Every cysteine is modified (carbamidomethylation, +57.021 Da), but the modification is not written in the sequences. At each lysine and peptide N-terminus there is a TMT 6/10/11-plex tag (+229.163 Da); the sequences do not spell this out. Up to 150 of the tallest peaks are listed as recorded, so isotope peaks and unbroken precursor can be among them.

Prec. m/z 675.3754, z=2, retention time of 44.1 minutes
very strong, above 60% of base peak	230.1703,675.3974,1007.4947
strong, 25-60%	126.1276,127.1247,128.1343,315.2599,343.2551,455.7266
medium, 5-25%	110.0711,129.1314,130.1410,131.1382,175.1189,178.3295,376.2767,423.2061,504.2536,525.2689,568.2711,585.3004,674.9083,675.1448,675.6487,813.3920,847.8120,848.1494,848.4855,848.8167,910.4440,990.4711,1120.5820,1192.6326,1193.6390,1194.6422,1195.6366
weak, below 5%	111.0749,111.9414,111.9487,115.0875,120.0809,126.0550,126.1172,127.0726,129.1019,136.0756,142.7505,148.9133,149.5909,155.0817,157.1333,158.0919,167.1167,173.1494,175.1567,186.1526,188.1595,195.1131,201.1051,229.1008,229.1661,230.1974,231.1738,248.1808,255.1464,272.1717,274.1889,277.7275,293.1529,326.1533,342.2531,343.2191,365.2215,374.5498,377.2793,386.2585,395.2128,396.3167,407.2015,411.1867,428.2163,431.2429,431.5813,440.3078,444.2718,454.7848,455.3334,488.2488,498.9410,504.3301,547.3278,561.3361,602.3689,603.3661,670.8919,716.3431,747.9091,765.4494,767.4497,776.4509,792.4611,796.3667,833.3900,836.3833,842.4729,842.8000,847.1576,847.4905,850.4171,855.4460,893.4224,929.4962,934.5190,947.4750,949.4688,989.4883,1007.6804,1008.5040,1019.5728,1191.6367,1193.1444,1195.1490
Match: LPPPMPPSER (firm)
Modified residues: only the fixed ones; Precursor mass error: -1.0 ppm; Bond coverage: 7 of 9; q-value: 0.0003; Protein match: Calcium homeostasis endoplasmic reticulum protein (CHERP, Q8IWX8); Protein's organism: Homo sapiens; Precursor neutral mass: 1348.736 Da; Order not fixed by the main ion series: P7-E9
Explained peaks: 1007.4947 is y9; 230.1703 is tag ion; 343.2551 is b1; 128.1343 is tag reporter; 127.1247 is tag reporter; 126.1276 is tag reporter; 315.2599 is a1; 455.7266 is y8++; 813.3920 is y7; 129.1314 is tag reporter; 910.4440 is y8; 130.1410 is tag reporter; 585.3004 is y5; 504.2536 is y9++; 175.1189 is y1; 131.1382 is tag reporter; 568.2711 is y5-NH3; 990.4711 is y9-NH3; 423.2061 is internal PPPM; 293.1529 is y5++; 1008.5040 is y9 13C; 893.4224 is y8-NH3; 440.3078 is b2; 765.4494 is b5; 407.2015 is y7++; 989.4883 is y9-H2O; 195.1131 is internal PP; 488.2488 is y4; 201.1051 is internal PM-CO; 411.1867 is internal PPSE; 716.3431 is y6; 229.1008 is internal PM; 796.3667 is y7-NH3; 231.1738 is tag ion 13C; 167.1167 is internal PP-CO; 326.1533 is internal PPM; 158.0919 is y1-NH3; 126.1172 is tag reporter

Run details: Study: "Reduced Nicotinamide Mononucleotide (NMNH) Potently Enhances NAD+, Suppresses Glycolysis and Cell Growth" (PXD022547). Source species: Homo sapiens. Conditions of this sample: material: cultured cells. Enzyme: trypsin. Which instrument and fragmentation? Orbitrap Fusion Lumos and HCD.